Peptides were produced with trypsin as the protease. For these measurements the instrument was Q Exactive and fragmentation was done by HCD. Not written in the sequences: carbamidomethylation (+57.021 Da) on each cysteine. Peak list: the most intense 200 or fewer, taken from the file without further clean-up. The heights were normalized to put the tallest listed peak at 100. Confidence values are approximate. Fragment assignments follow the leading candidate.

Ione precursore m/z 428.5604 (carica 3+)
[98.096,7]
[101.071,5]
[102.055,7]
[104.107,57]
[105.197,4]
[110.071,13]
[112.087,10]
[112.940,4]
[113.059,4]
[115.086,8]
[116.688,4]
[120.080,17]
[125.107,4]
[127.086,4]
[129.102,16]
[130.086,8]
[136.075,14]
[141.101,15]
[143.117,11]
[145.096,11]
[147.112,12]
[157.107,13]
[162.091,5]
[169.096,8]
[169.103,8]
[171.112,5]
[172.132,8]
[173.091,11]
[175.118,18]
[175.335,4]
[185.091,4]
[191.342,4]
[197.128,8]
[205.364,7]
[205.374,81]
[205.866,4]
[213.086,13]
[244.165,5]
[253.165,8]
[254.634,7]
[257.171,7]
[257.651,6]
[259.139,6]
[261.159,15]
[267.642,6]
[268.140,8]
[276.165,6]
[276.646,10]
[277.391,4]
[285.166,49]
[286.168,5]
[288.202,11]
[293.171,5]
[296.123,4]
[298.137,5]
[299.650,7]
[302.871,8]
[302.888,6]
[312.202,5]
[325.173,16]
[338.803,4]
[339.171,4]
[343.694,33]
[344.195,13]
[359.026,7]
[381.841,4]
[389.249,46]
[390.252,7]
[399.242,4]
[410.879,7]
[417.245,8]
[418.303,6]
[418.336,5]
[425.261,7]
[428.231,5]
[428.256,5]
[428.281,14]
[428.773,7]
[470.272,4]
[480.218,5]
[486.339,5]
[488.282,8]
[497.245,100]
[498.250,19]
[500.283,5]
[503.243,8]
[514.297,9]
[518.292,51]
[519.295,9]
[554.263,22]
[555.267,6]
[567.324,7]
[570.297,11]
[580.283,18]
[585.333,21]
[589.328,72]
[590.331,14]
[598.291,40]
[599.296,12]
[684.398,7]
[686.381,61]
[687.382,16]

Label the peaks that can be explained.
m/z 276.165: y2 +RT
m/z 389.249: y3 +L
m/z 518.292: y4 +E
m/z 589.328: y5 +A
m/z 686.381: y6 +P
m/z 343.694: y6^2+
m/z 285.166: b2 +RQ
m/z 497.245: b4 +PD
m/z 598.291: b5 +T
m/z 299.650: b5^2+
m/z 102.055: y1-H2O
m/z 259.139: y2-NH3
m/z 500.283: y4-H2O
m/z 268.140: b2-NH3
m/z 480.218: b4-NH3
m/z 580.283: b5-H2O
m/z 339.171: b6-H2O^2+
m/z 257.171: a2
m/z 570.297: a5
m/z 141.101: int. PA-CO
m/z 169.096: int. PA
m/z 185.091: int. PD-CO
m/z 213.086: int. PD
m/z 298.137: int. PAE
m/z 470.272: int. AELR
m/z 567.324: int. PAELR
m/z 101.071: imm Q
m/z 112.087: imm R-NH3
m/z 286.168: b2 isotope
m/z 344.195: y6^2+ isotope
m/z 390.252: y3 isotope
m/z 498.250: b4 isotope
m/z 519.295: y4 isotope
m/z 590.331: y5 isotope
m/z 599.296: b5 isotope
m/z 687.382: y6 isotope

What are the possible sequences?
- RQPDTPAELRT | high, 99%

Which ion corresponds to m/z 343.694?
The signal at m/z 343.694 corresponds to y6^2+, namely the last 6 residues (PAELRT), charge 2+.

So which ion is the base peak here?
It is b4 at m/z 497.245: the first 4 residues (RQPD), charge 1+.

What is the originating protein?
Maleylacetoacetate isomerase (Gstz1, Q9WVL0), residues 206 to 216.

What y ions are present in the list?
y2, y3, y4, y5 and y6.